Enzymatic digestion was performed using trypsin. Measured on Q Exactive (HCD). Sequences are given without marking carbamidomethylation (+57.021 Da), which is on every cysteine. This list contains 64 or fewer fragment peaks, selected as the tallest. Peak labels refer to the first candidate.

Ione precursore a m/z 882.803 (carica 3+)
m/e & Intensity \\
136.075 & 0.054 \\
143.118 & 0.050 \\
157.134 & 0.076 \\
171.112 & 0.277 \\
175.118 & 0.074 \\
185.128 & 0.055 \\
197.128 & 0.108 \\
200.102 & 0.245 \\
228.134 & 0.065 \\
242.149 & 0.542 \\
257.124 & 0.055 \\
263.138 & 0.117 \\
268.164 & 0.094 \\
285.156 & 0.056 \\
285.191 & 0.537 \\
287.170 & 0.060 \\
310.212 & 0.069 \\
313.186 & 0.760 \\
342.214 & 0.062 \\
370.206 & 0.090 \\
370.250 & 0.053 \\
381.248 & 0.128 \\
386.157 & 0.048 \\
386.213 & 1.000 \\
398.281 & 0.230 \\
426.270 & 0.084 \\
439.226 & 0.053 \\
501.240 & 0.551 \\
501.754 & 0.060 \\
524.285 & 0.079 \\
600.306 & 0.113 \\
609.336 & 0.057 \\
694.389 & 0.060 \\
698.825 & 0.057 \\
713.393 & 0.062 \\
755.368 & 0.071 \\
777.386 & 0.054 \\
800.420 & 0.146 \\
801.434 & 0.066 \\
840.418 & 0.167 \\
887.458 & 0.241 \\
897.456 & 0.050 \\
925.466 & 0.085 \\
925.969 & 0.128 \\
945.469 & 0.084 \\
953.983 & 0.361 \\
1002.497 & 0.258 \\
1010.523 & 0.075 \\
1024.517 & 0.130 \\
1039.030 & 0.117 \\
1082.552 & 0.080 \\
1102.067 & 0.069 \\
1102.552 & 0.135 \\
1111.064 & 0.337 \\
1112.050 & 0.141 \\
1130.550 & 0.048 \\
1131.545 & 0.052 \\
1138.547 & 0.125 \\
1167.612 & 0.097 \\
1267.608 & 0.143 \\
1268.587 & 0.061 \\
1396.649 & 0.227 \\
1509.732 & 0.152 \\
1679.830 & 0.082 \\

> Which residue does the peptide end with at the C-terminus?
Arginine, R.

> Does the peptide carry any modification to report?
Yes, it is modified: deamidation on N24.

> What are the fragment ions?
{"175.118": "y1 +R", "386.213": "y4 +GGP", "501.240": "y5 +N[Deamidated]", "600.306": "y6 +V", "713.393": "y7 +L", "800.420": "y8 +S", "887.458": "y9 +S", "1024.517": "y10 +H", "1138.547": "y11 +N", "1267.608": "y12 +E", "1396.649": "y13 +E", "698.825": "y13 2+", "1509.732": "y14 +I", "755.368": "y14 2+", "1679.830": "y16 +GL", "840.418": "y16 2+", "925.466": "y18 2+ +GL", "953.983": "y19 2+ +G", "1010.523": "y20 2+ +I", "1039.030": "y21 2+ +G", "1082.552": "y22 2+ +S", "1111.064": "y23 2+ +G", "1167.612": "y24 2+ +I", "171.112": "b2 +IG", "242.149": "b3 +A", "313.186": "b4 +A", "426.270": "b5 +I", "945.469": "y19-NH3 2+", "1102.552": "y23-NH3 2+", "609.336": "b8-H2O", "143.118": "a2", "285.191": "a4", "157.134": "internal AI-CO", "185.128": "internal AI", "200.102": "internal GAA", "228.134": "internal GIG", "285.156": "internal GIGG", "925.969": "y18 2+ isotope"}

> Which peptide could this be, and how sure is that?
IGAAIGSGIGGLGLIEENHSSLVN[Deamidated]GGPR (firm, 99%)

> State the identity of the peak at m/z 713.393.
You are looking at y7 at m/z 713.393, which corresponds to the last 7 residues (LVNGGPR), charge 1+.